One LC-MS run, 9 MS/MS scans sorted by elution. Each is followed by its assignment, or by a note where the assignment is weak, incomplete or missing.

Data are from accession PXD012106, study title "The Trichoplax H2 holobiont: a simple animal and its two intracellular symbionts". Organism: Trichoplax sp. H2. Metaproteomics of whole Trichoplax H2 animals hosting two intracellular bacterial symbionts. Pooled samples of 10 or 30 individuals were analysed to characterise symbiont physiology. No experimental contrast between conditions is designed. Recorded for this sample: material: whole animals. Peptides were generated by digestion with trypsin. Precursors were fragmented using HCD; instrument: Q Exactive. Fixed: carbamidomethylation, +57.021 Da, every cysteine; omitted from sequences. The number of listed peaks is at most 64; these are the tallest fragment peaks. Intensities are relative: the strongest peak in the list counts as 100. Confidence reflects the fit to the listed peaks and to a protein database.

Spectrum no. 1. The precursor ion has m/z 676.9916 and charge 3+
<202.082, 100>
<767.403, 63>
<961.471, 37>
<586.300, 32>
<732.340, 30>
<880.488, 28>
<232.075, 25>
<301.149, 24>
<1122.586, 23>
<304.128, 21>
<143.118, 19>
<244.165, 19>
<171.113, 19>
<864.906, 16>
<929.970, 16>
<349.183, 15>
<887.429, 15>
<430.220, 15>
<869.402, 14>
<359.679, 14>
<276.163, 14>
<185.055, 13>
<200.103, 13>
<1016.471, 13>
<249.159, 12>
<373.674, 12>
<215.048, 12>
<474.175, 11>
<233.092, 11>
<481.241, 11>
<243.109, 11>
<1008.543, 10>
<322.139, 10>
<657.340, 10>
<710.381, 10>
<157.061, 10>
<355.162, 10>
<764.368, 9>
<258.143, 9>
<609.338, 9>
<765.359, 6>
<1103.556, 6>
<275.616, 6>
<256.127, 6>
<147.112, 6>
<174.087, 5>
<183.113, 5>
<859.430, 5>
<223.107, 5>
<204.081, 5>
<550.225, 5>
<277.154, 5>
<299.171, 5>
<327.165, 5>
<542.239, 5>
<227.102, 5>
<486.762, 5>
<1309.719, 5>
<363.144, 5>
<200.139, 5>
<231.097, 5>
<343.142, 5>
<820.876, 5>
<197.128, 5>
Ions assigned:
| m/z | ion |
|---|---|
| 147.112 | y1+ |
| 732.340 | y6+ |
| 869.402 | y7+ |
| 1016.471 | y8+ |
| 765.359 | y13++ |
| 864.906 | y15++ |
| 202.082 | b2+ |
| 301.149 | b3+ |
| 258.143 | y2-H2O+ |
| 820.876 | y14-NH3++ |
| 185.055 | b2-NH3+ |
| 355.162 | b4-NH3+ |
| 174.087 | a2+ |
| 299.171 | VAQ internal |
Rank 1: SNVAQVDDALFHPTEEEK - 90%
Molecular formula: C87H133N23O33; Error: +4.6 ppm; Share of listed intensity explained: 29%; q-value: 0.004

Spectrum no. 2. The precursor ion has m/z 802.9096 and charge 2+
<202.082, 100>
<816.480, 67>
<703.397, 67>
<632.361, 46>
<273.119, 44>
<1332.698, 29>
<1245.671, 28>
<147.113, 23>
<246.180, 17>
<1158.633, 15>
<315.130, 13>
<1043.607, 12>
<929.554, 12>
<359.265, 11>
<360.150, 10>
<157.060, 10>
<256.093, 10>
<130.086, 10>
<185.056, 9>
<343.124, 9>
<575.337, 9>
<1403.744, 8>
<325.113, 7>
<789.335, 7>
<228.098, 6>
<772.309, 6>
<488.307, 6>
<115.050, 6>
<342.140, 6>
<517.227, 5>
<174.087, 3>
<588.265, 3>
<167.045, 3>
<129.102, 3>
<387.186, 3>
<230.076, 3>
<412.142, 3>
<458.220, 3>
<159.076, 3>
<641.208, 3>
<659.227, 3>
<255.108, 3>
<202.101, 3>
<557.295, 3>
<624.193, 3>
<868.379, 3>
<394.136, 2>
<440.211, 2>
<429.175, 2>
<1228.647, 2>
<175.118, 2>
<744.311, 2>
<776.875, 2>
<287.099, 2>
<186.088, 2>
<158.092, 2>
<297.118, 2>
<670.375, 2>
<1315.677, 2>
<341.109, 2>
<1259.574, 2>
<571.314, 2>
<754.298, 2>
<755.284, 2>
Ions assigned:
| m/z | ion |
|---|---|
| 147.113 | y1+ |
| 246.180 | y2+ |
| 359.265 | y3+ |
| 488.307 | y4+ |
| 575.337 | y5+ |
| 632.361 | y6+ |
| 703.397 | y7+ |
| 816.480 | y8+ |
| 1043.607 | y10+ |
| 1158.633 | y11+ |
| 1245.671 | y12+ |
| 1332.698 | y13+ |
| 1403.744 | y14+ |
| 202.082 | b2+ |
| 273.119 | b3+ |
| 360.150 | b4+ |
| 789.335 | b8+ |
| 129.102 | y1-H2O+ |
| 130.086 | y1-NH3+ |
| 1228.647 | y12-NH3+ |
| 1315.677 | y13-NH3+ |
| 185.056 | b2-NH3+ |
| 255.108 | b3-H2O+ |
| 256.093 | b3-NH3+ |
| 342.140 | b4-H2O+ |
| 343.124 | b4-NH3+ |
| 429.175 | b5-H2O+ |
| 659.227 | b7-NH3+ |
| 772.309 | b8-NH3+ |
| 174.087 | a2+ |
| 158.092 | NA-CO internal |
| 159.076 | AS internal |
| 186.088 | NA internal |
| 230.076 | DN internal |
| 387.186 | GSEL internal |
Rank 1: SNASSDNLLAGSELVK - 75%

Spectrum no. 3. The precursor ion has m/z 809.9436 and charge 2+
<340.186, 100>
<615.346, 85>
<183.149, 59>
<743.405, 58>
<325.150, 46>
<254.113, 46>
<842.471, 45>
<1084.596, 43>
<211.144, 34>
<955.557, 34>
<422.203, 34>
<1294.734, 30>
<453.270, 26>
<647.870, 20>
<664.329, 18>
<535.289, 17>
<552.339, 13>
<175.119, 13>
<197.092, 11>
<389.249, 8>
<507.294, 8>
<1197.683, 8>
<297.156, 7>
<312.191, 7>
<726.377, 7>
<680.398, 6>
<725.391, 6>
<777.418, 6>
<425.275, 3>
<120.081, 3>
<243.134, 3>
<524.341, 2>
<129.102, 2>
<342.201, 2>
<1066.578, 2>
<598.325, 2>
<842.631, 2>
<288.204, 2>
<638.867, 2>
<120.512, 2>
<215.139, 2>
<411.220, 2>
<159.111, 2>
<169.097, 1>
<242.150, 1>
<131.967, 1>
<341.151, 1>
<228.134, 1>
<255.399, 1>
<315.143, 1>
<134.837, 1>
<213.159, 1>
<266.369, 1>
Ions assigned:
| m/z | ion |
|---|---|
| 175.119 | y1+ |
| 288.204 | y2+ |
| 389.249 | y3+ |
| 615.346 | y5+ |
| 743.405 | y6+ |
| 842.471 | y7+ |
| 955.557 | y8+ |
| 1084.596 | y9+ |
| 1197.683 | y10+ |
| 1294.734 | y11+ |
| 647.870 | y11++ |
| 197.092 | b2+ |
| 254.113 | b3+ |
| 325.150 | b4+ |
| 422.203 | b5+ |
| 535.289 | b6+ |
| 664.329 | b7+ |
| 777.418 | b8+ |
| 598.325 | y5-NH3+ |
| 725.391 | y6-H2O+ |
| 726.377 | y6-NH3+ |
| 638.867 | y11-H2O++ |
| 169.097 | a2+ |
| 297.156 | a4+ |
| 507.294 | a6+ |
| 183.149 | PL-CO internal |
| 211.144 | PL internal |
| 213.159 | LV internal |
| 215.139 | TL internal |
| 228.134 | VQ internal |
| 243.134 | LE internal |
| 340.186 | PLE internal |
| 342.201 | ELV internal |
| 411.220 | APLE internal |
| 453.270 | PLEL internal |
| 552.339 | PLELV internal |
| 680.398 | PLELVQ internal |
Rank 1: VN(-17.03)GAPLELVQPETLR - 75%

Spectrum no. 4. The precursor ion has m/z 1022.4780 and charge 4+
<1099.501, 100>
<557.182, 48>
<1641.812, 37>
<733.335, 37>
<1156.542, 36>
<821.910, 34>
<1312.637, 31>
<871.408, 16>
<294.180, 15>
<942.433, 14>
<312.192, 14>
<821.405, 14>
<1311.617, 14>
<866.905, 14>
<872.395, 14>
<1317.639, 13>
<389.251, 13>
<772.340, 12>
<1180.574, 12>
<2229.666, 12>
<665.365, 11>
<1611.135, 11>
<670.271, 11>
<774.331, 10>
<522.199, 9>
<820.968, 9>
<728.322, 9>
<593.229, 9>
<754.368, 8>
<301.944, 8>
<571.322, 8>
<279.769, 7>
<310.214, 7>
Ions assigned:
| m/z | ion |
|---|---|
| 389.251 | y4+ |
| 665.365 | y6+ |
| 1180.574 | y11+ |
| 1317.639 | y12+ |
| 1641.812 | y15+ |
| 821.405 | y15++ |
| 1099.501 | y20++ |
| 733.335 | y20+++ |
| 1311.617 | y24++ |
| 772.340 | b7+ |
| 871.408 | b8+ |
| 942.433 | b9+ |
| 294.180 | PTL-H2O internal |
| 310.214 | PIV internal |
| 312.192 | PTL internal |
| 522.199 | WGYD internal |
| 557.182 | PNDDD internal |
| 821.910 | y15++ 13C |
Rank 1: TSEEDPIVAWGYDPTLLPNDDDPNIHASEIDFEGGKK selected as M+2 - 90%
Molecular formula: C180H266N44O65; Share of listed intensity explained: 68%; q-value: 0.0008

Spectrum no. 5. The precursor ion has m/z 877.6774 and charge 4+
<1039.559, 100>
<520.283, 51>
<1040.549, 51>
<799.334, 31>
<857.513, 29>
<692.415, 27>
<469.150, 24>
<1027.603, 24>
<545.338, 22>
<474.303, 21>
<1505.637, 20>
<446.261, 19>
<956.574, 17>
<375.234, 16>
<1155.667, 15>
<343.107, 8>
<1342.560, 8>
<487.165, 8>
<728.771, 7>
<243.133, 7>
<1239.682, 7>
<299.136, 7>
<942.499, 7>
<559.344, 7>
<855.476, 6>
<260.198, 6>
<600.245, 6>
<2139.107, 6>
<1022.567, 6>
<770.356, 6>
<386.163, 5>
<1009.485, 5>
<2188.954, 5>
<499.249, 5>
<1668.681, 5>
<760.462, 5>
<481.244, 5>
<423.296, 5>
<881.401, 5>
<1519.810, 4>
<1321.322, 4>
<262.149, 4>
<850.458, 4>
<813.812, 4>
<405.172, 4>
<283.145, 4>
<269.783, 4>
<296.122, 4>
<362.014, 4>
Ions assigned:
| m/z | ion |
|---|---|
| 262.149 | y2+ |
| 375.234 | y3+ |
| 474.303 | y4+ |
| 545.338 | y5+ |
| 692.415 | y6+ |
| 855.476 | y7+ |
| 942.499 | y8+ |
| 1039.559 | y9+ |
| 520.283 | y9++ |
| 1239.682 | y11+ |
| 423.296 | b4+ |
| 1342.560 | b12+ |
| 1505.637 | b13+ |
| 1668.681 | b14+ |
| 481.244 | YFAV internal |
Rank 1: VLPIDENSDDDEYYVAISTQSLPSYFAVISR selected as M+1 - 90%
Molecular formula: C157H236N36O55; Share of listed intensity explained: 46%; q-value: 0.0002

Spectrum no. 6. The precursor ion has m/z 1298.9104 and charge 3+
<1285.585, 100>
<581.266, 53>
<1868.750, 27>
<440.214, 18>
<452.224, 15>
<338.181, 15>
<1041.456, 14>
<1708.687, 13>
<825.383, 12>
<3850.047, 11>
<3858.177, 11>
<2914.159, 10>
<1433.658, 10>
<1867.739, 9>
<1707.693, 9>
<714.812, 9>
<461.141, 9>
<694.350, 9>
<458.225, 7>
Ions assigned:
| m/z | ion |
|---|---|
| 338.181 | y2+ |
| 452.224 | y3+ |
| 581.266 | y4+ |
| 694.350 | y5+ |
| 825.383 | y6+ |
| 1041.456 | y8+ |
| 1285.585 | y10+ |
| 1867.739 | y14+ |
| 458.225 | b4+ |
| 440.214 | b4-H2O+ |
| 461.141 | CNAD internal |
| 1868.750 | y14+ 13C |
Rank 1: DQITLCNPQALLVCNADVCCDFPFSEMIENYR selected as M+2 - 85%
Molecular formula: C165H254N44O55S5; Share of listed intensity explained: 80%; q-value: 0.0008

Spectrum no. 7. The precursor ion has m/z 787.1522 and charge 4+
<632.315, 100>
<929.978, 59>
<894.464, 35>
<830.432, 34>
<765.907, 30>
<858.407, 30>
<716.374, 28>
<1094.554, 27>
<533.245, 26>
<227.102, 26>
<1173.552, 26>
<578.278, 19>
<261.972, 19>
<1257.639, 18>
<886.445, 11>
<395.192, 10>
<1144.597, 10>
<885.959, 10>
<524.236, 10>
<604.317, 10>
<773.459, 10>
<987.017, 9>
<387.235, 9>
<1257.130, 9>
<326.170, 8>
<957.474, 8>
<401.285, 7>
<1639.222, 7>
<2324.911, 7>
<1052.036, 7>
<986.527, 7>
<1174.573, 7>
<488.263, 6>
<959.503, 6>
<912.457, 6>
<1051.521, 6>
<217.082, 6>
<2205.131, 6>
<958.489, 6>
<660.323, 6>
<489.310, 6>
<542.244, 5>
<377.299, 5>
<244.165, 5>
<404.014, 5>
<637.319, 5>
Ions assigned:
| m/z | ion |
|---|---|
| 401.285 | y3+ |
| 773.459 | y6+ |
| 387.235 | y6++ |
| 488.263 | y8++ |
| 716.374 | y12++ |
| 765.907 | y13++ |
| 830.432 | y14++ |
| 894.464 | y15++ |
| 929.978 | y16++ |
| 986.527 | y17++ |
| 1094.554 | y19++ |
| 1257.130 | y22++ |
| 958.489 | y25+++ |
| 533.245 | b4+ |
| 632.315 | b5+ |
| 858.407 | b7+ |
| 957.474 | b8+ |
| 1173.552 | b10+ |
| 578.278 | b10-H2O++ |
| 604.317 | a5+ |
| 217.082 | SE internal |
| 227.102 | PE internal |
| 326.170 | VPE internal |
| 542.244 | PEVSE internal |
| 1257.639 | y22++ 13C |
Rank 1: RDNFVPEVSELAQEVIEVDSDTRDLLR selected as M+1 - 99%
Molecular formula: C134H218N38O49; Share of listed intensity explained: 77%; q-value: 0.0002

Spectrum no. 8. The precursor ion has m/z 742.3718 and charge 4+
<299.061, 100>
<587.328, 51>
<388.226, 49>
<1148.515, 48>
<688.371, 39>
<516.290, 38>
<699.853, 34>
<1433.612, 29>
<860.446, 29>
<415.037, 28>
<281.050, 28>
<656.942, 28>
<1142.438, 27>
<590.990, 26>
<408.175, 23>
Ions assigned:
| m/z | ion |
|---|---|
| 388.226 | y3+ |
| 516.290 | y4+ |
| 587.328 | y5+ |
| 688.371 | y6+ |
| 1148.515 | y10+ |
Rank 1: SLSTTLLMLVESEISNVDEDTTAQVNR selected as M+1 - 55%

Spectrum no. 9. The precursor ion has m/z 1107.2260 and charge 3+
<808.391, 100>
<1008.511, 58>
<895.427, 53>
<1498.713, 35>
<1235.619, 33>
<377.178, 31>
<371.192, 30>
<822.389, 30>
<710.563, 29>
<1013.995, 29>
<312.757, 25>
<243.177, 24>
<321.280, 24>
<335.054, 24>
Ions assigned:
| m/z | ion |
|---|---|
| 377.178 | y3+ |
| 808.391 | y7+ |
| 895.427 | y8+ |
| 1008.511 | y9+ |
| 371.192 | IAAD internal |
Rank 1: QFDPFAENPVDGIIAADLAVQVISGQFVSDR selected as M+1 - 55%